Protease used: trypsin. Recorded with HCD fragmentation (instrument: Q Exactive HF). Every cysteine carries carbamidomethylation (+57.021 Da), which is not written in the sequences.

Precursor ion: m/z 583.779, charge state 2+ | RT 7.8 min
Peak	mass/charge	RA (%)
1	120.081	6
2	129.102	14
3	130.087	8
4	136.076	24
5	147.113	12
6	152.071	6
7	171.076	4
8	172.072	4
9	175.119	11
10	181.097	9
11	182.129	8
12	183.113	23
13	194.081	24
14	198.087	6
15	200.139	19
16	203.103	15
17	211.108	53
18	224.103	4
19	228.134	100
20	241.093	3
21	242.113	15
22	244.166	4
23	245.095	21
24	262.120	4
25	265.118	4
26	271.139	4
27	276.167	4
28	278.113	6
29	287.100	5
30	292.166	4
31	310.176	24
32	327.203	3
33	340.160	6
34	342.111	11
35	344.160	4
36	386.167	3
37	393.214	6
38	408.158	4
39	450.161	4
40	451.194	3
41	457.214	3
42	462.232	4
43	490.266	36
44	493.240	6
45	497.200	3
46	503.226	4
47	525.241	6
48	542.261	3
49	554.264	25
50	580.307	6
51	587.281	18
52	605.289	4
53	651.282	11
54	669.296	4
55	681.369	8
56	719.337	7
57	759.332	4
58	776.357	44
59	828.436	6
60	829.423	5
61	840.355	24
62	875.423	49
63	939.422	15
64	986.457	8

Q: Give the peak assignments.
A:
- 147.113: y1+ +K
- 310.176: y2+ +Y
- 457.214: y3+ +M(ox)
- 554.264: y4+ +P
- 669.296: y5+ +S(fo)
- 840.355: y7+ +GN
- 939.422: y8+ +V
- 228.134: b2+ +VQ
- 327.203: b3+ +V
- 129.102: y1-H2O+
- 130.087: y1-NH3+
- 292.166: y2-H2O+
- 393.214: y3-CH4SO+
- 490.266: y4-CH4SO+
- 605.289: y5-CH4SO+
- 651.282: y5-H2O+
- 719.337: y6-CH4SO+
- 776.357: y7-CH4SO+
- 875.423: y8-CH4SO+
- 525.241: y9-H2O++
- 211.108: b2-NH3+
- 200.139: a2+
- 172.072: int(GN)
- 245.095: int(PM(ox))
- 271.139: int(VGN)
- 287.100: int(GNS(fo))
- 386.167: int(VGNS(fo))
- 408.158: int(PM(ox)Y)
- 136.076: Y immonium

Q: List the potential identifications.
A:
1. VQVGNS(fo)PM(ox)YK	good